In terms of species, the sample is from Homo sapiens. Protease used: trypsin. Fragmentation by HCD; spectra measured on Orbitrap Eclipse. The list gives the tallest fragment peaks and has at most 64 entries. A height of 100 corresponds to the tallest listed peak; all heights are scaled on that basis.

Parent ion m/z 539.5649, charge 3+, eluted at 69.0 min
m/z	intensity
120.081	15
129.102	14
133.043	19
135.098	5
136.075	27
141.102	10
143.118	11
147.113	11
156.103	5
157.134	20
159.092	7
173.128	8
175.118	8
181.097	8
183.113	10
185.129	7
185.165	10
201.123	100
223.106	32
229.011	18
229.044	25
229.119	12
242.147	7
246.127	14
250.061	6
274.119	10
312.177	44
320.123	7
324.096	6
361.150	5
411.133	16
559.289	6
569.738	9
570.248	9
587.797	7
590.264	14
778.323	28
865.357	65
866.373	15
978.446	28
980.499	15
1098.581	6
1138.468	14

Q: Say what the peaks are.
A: 175.12 y1 +R; 312.18 y2 +H; 590.26 y4 +YD; 361.15 y5++ +M; 778.32 y6 +G; 865.36 y7 +S; 978.45 y8 +L; 1138.47 y9 +C[+57.0215]; 569.74 y9++; 229.12 b2 +DL; 201.12 a2; 246.13 internal C[+57.0215]L-CO; 274.12 internal C[+57.0215]L; 411.13 internal SYC[+57.0215]; 133.04 C(cam) immonium; 136.08 Y immonium

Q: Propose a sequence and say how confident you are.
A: DLSYC[+57.0215]LSGMYDHR
Confidence: 99%